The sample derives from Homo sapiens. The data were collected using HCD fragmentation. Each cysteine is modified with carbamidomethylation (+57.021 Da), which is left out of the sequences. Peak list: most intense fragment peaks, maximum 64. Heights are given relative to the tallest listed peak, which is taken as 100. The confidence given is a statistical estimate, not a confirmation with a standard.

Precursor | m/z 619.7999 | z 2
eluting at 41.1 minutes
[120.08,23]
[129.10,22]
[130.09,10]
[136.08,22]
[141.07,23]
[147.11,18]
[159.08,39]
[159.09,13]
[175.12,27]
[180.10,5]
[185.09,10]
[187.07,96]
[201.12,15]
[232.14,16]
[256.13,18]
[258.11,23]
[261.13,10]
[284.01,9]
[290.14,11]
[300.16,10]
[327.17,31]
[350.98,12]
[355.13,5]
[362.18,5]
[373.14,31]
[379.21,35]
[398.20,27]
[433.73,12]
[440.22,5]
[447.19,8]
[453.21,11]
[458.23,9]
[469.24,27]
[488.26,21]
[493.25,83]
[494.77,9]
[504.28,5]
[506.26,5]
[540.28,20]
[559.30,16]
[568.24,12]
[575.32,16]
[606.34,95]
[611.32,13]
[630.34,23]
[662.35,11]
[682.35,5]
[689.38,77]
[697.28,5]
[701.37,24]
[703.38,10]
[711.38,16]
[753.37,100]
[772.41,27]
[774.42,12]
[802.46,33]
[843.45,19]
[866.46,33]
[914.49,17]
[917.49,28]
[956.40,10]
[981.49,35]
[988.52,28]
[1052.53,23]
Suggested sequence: GEADIM(+15.99)INFGR 0.99
Modified residues: oxidation on M6 | Formula: C52H83N15O18S | Precursor mass error: +7.4 ppm | Source protein: 72 kDa type IV collagenase (MMP2, P08253) | Protein positions: 165-175 | Observed mass: 1237.585 Da | Residues the ladder does not order: G1-E2
Assignments:
120.08: immonium F
159.08: a2
175.12: y1
187.07: b2
232.14: y2
258.11: b3
261.13: int. IM(+15.99)
300.16: int. ADI
355.13: b4-H2O
362.18: y3-NH3
373.14: b4
379.21: y3
433.73: y7++
447.19: int. ADIM(+15.99)
493.25: y4
606.34: y5
689.38: y6-CH4SO
753.37: y6
802.46: y7-CH4SO
866.46: y7
917.49: y8-CH4SO
981.49: y8
988.52: y9-CH4SO
1052.53: y9